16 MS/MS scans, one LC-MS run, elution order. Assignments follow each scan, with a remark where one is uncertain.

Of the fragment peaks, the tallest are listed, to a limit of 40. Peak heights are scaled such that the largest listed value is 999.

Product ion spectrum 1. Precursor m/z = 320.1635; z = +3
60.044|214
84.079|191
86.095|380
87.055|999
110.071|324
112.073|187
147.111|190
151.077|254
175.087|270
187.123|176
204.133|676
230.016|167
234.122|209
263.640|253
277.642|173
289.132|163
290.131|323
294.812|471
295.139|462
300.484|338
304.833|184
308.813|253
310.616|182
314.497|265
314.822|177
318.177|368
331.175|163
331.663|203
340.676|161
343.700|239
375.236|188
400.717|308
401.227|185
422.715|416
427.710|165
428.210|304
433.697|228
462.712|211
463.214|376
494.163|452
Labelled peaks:
86.095  imm. L/I
87.055  a1
110.071  imm. H
147.111  y1
151.077  y3-NH3++
204.133  y2
234.122  a2
318.177  y3
340.676  y6-NH3++
422.715  y7++
Best candidate: NFHELNGK
How sure: 90%
Could also be: none found
Formula: C42H63N13O13 | Mass error: +1.9 ppm | Protein: DAZ-associated protein 1 (L484_005944, W9QSX8)

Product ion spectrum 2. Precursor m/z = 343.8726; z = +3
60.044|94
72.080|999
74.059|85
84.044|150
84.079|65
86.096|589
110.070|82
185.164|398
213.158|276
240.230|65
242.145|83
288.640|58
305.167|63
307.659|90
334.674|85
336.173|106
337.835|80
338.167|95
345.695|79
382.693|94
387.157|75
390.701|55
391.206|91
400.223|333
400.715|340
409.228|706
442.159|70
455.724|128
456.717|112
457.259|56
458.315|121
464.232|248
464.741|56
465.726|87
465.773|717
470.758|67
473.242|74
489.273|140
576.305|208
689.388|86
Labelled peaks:
60.044  imm. S
72.080  imm. V
74.059  y1++
84.044  imm. E-H2O
84.079  imm. K-NH3
86.096  imm. L/I
185.164  a2
213.158  b2
400.223  y7-H2O++
400.715  y7-NH3++
409.228  y7++
457.259  y8-NH3++
465.773  y8++
489.273  y4
576.305  y5
689.388  y6
Best candidate: VLQISGERK
How sure: 98%
Could also be: none found
Formula: C44H80N14O14 | Mass error: -1.8 ppm

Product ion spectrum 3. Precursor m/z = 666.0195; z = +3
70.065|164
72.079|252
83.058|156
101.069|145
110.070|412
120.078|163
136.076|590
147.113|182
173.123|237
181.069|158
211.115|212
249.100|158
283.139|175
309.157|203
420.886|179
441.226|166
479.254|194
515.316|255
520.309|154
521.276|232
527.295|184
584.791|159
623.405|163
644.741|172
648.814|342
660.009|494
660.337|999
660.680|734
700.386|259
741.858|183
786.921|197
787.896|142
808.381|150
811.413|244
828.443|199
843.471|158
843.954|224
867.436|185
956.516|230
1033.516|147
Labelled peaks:
70.065  imm. P
72.079  imm. V
101.069  imm. Q
110.070  imm. H
120.078  imm. F
136.076  imm. Y
147.113  y1
283.139  a2
515.316  y5
584.791  b9++
660.009  prec-H2O+++
660.337  prec-NH3+++
700.386  y7
786.921  y14++
808.381  b6-H2O
828.443  y8
843.471  y15++
867.436  b15-NH3++
956.516  y9
Best candidate: YFLHQHTIQQGQPATVK
How sure: 90%
Could also be: none found
Formula: C91H138N26O25 | Mass error: +2.0 ppm | Protein: Proteasome subunit beta (L484_019878, W9S9W3)

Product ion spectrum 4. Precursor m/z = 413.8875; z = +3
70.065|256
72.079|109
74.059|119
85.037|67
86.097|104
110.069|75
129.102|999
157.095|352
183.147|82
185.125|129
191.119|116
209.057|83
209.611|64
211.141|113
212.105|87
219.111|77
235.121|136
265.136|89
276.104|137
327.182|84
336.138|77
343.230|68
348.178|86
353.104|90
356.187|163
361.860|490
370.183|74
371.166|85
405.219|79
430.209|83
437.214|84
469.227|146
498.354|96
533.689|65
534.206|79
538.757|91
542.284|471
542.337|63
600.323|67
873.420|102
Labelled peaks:
70.065  imm. P
72.079  imm. V
74.059  y1++
86.097  imm. L/I
110.069  imm. H
129.102  a2
157.095  b2
183.147  int. PI-CO
185.125  int. LA
211.141  int. PI
265.136  y5++
437.214  y8++
542.284  y10++
873.420  y8
Best candidate: GVPIC(cam)LATGSHK
How sure: 70%
Could also be: anything else 30%

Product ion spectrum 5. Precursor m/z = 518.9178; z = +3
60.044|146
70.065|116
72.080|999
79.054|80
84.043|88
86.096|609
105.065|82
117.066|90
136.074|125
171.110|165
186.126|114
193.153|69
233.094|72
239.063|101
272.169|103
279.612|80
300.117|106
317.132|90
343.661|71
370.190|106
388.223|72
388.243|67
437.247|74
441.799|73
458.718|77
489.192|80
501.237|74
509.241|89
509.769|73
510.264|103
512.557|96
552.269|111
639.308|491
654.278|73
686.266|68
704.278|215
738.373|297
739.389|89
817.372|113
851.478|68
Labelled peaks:
60.044  a1
72.080  imm. V
84.043  imm. Q-NH3
86.096  imm. L/I
117.066  a2
136.074  imm. Y
437.247  y3
489.192  b6
552.269  y4
639.308  y5
686.266  b8-H2O
704.278  b8
738.373  y6
817.372  b9
Best candidate: SGSAADSQIVSDYVR
How sure: 90%
Could also be: none found
Formula: C64H103N19O26 | Mass error: -0.4 ppm | Protein: Proteasome subunit beta (L484_019878, W9S9W3)

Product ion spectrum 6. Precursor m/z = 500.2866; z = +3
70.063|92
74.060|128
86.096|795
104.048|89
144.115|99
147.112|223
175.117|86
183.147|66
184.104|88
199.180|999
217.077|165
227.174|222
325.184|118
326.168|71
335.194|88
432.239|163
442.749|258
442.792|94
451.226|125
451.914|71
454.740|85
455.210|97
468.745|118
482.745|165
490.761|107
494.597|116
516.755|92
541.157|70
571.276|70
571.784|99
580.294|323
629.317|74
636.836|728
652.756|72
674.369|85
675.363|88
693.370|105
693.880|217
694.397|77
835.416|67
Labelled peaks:
74.060  imm. T
86.096  imm. L/I
175.117  y1
199.180  a2
227.174  b2
494.597  prec-NH3+++
571.276  y9-H2O++
571.784  y9-NH3++
580.294  y9++
636.836  y10++
693.370  y11++
Best candidate: LLLQDTFHEVKR
How sure: 90%
Could also be: none found
Formula: C68H111N19O19 | Mass error: +5.1 ppm | Protein: GBF-interacting protein 1 N-terminal domain-containing protein (L484_004857, W9QMQ8)

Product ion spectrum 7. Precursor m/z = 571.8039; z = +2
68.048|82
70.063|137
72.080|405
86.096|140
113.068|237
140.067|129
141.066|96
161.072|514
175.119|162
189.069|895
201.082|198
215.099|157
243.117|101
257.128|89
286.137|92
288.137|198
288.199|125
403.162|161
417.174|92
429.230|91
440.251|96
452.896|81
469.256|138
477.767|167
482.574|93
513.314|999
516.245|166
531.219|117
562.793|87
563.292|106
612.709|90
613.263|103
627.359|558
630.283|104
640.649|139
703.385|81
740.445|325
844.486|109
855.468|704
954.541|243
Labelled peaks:
70.063  imm. P
72.080  imm. V
86.096  imm. L/I
161.072  a2
175.119  y1
189.069  b2
288.137  b3
288.199  y2
403.162  b4
469.256  y8-NH3++
477.767  y8++
513.314  y4
516.245  b5
562.793  prec-H2O++
563.292  prec-NH3++
613.263  b6-NH3
627.359  y5
630.283  b6
740.445  y6
855.468  y7
954.541  y8
Best candidate: GMVDLNPQLR
How sure: 99%
Could also be: none found
Formula: C48H83N15O15S | Mass error: +1.6 ppm | Protein: Ubiquilin-1 (L484_006581, W9S8S6)

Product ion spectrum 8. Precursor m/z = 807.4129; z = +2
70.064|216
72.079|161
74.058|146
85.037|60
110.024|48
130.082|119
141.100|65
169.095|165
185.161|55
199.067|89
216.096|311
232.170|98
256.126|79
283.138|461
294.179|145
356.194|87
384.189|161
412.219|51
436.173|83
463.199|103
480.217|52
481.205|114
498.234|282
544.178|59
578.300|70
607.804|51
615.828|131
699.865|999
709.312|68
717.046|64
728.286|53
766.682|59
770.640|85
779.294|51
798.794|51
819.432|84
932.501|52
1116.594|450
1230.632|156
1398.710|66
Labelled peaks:
70.064  imm. P
141.100  int. PA-CO
169.095  int. PA
216.096  b2
283.138  int. NPA
294.179  y2
356.194  a4
384.189  b4
412.219  int. NPSI
480.217  b5-H2O
481.205  b5-NH3
498.234  b5
615.828  y11++
699.865  y13++
819.432  y7
932.501  y8
1116.594  y10
1230.632  y11
1398.710  y13
Best candidate: TNPANPSIELGPEFK
How sure: 90%
Could also be: none found
Formula: C72H112N18O24 | Mass error: +1.0 ppm | Protein: UTP--glucose-1-phosphate uridylyltransferase (L484_007784, W9S3E1)

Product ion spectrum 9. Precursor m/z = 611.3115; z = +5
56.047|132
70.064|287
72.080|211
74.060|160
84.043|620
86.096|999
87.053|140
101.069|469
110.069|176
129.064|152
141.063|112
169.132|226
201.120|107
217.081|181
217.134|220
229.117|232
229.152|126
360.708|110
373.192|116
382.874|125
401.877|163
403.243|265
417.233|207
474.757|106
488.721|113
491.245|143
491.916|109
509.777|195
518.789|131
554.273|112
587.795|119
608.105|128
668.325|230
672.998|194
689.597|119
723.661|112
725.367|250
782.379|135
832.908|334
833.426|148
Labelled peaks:
70.064  imm. P
74.060  y1++
84.043  imm. E-H2O
86.096  imm. L/I
101.069  imm. Q
110.069  imm. H
217.134  a2
417.233  b7++
509.777  b10++
554.273  y9++
668.325  y11++
782.379  y13++
832.908  y14++
Best candidate: IMIHQPLGGAQGGQTDIDIQANEMLHHK
How sure: 90%
Could also be: none found
Formula: C130H210N40O41S2 | Mass error: +6.3 ppm | Protein: ATP-dependent Clp protease proteolytic subunit (L484_009738, W9QCW7)

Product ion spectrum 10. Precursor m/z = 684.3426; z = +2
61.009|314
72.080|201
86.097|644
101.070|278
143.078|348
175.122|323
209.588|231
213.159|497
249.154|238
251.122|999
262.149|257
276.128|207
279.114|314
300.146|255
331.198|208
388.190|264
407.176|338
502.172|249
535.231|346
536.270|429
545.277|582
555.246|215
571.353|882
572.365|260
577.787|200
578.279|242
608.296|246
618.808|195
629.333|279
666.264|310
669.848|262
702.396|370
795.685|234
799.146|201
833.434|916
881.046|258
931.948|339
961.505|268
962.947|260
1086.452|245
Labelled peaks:
72.080  imm. V
86.097  imm. L/I
101.070  imm. Q
175.122  y1
213.159  int. IV
251.122  a2
262.149  y2
279.114  b2
407.176  b3
535.231  b4
536.270  y9-H2O++
545.277  y9++
571.353  y5
618.808  y10++
666.264  b5
702.396  y6
833.434  y7
961.505  y8
Best candidate: MFQQMMPIVSR
How sure: 90%
Could also be: none found
Formula: C59H98N16O15S3 | Mass error: +10.7 ppm | Protein: Large proline-rich protein BAG6 (L484_011666, W9RF91)

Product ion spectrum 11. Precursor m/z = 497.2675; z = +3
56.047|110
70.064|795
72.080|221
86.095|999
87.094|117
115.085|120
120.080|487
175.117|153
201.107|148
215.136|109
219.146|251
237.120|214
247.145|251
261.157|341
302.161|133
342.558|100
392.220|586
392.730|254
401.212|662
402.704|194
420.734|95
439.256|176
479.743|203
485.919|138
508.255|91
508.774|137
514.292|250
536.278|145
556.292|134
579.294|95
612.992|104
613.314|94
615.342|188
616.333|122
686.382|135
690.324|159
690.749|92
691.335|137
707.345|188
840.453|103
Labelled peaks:
70.064  imm. P
72.080  imm. V
86.095  imm. L/I
120.080  imm. F
175.117  y1
215.136  int. TL
219.146  a2
247.145  b2
392.220  y7++
401.212  y3
420.734  y8++
508.255  b4
514.292  y4
556.292  y11-H2O++
579.294  b5
613.314  y12-H2O++
615.342  y5
686.382  y6
690.324  b7-NH3
707.345  b7
840.453  y8
Best candidate: VFNFAAGPATLPER
How sure: 99%
Could also be: none found
Formula: C69H104N18O19 | Mass error: +5.5 ppm | Protein: Phosphoserine aminotransferase (L484_026578, W9SMR2)

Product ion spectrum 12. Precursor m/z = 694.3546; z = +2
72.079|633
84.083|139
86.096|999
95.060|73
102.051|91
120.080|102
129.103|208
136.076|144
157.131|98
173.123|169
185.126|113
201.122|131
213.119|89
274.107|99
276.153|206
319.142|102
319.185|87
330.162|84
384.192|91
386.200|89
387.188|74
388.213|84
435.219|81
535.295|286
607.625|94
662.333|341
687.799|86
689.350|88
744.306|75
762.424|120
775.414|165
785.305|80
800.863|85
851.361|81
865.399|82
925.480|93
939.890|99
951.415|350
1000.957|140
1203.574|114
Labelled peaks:
72.079  imm. V
86.096  imm. L/I
120.080  imm. F
136.076  imm. Y
157.131  a2
185.126  b2
535.295  y5
762.424  y7
925.480  y8
1203.574  y10
Best candidate: LADYYNIGGVFR
How sure: 90%
Could also be: none found
Formula: C65H94N16O18 | Mass error: +1.0 ppm | Protein: L-ascorbate oxidase-like protein (L484_011664, W9RQI7)

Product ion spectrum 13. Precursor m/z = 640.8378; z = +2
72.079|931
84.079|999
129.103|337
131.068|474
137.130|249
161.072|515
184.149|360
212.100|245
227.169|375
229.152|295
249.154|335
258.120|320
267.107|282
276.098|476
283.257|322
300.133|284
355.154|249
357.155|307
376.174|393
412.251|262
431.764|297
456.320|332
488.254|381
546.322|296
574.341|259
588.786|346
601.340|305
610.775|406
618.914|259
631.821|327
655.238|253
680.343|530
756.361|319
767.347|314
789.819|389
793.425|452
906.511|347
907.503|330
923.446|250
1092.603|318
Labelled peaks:
72.079  imm. V
161.072  a2
276.098  b3
357.155  b4-H2O
488.254  b5
601.340  b6
631.821  prec-H2O++
680.343  y6
793.425  y7
906.511  y8
1092.603  y10
Best candidate: GMSVLIFEASAR
How sure: 90%
Could also be: none found
Formula: C56H93N15O17S | Mass error: +1.2 ppm | Protein: Uncharacterized protein (L484_013084, W9RQ59)

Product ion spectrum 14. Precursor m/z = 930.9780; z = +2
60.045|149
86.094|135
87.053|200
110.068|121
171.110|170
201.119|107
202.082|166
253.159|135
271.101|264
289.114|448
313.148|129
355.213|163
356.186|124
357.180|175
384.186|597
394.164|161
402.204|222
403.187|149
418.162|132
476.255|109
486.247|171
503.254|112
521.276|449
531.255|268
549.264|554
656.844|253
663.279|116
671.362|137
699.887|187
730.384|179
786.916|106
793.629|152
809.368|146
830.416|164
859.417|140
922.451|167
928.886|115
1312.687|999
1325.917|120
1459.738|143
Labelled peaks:
60.045  a1
86.094  imm. L/I
110.068  imm. H
202.082  b2
271.101  b3-H2O
289.114  b3
355.213  y3
384.186  b4-H2O
402.204  b4
521.276  int. LFPY
531.255  b5-H2O
549.264  b5
656.844  y11++
730.384  y12++
786.916  y13++
809.368  b7
922.451  prec-NH3++
1312.687  y11
1459.738  y12
Best candidate: SNSLFPYELQEVVHAK
How sure: 90%
Could also be: none found
Formula: C85H129N21O26 | Mass error: -0.2 ppm | Protein: Cysteine proteinase inhibitor (L484_024003, W9RNY7)

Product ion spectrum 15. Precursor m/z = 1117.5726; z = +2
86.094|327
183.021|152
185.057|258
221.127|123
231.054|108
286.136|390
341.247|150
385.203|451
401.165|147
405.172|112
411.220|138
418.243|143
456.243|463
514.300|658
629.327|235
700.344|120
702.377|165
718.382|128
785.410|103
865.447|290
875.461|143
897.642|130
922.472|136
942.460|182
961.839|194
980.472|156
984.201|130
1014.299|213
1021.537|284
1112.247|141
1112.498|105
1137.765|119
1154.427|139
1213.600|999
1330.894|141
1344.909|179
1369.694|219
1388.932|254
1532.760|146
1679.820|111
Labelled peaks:
86.094  imm. L/I
286.136  b3
385.203  b4
401.165  int. PSSE
514.300  y5
629.327  y6
702.377  b7
865.447  b8
922.472  b9
1021.537  b10
1213.600  y12
1369.694  y14
1532.760  y15
1679.820  y16
Best candidate: VDAVVAFYGVPSSELADPAQAK
How sure: 90%
Could also be: none found
Formula: C101H156N24O33 | Mass error: +1.8 ppm | Protein: Protein usf (L484_011926, W9QIC5)

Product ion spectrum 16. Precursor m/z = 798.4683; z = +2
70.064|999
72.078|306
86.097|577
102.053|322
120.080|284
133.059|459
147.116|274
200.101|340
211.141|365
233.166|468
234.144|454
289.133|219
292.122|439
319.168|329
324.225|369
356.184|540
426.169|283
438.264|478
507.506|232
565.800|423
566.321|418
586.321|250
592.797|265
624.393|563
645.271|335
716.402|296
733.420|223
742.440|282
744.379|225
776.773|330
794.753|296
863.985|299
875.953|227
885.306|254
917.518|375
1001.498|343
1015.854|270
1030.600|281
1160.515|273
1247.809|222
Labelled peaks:
70.064  imm. P
72.078  imm. V
86.097  imm. L/I
211.141  b2
234.144  y2
324.225  b3
438.264  b4
566.321  b5
733.420  b7-NH3
917.518  y9
1030.600  y10
Best candidate: LPLNQIAVVSVIDSK
How sure: 99%
Could also be: none found
Formula: C72H126N18O22 | Mass error: -4.6 ppm | Protein: Ribosome-recycling factor, chloroplastic (L484_017878, W9SAR3)

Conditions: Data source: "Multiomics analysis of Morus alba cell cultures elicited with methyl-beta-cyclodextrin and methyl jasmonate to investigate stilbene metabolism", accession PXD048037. The sample was taken from Morus alba. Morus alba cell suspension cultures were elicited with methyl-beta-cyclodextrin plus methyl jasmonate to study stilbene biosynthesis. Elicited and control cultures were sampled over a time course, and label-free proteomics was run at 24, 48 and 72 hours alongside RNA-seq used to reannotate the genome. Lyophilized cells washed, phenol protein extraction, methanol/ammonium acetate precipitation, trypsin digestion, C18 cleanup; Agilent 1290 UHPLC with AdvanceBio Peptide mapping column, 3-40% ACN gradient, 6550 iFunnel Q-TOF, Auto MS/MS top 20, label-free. Sample details: material: suspension culture cells; extract: total protein, phenol extraction, tryptic digest. Proteolysis was carried out with trypsin. Data were collected with CID fragmentation on 6550 iFunnel Q-TOF LC/MS.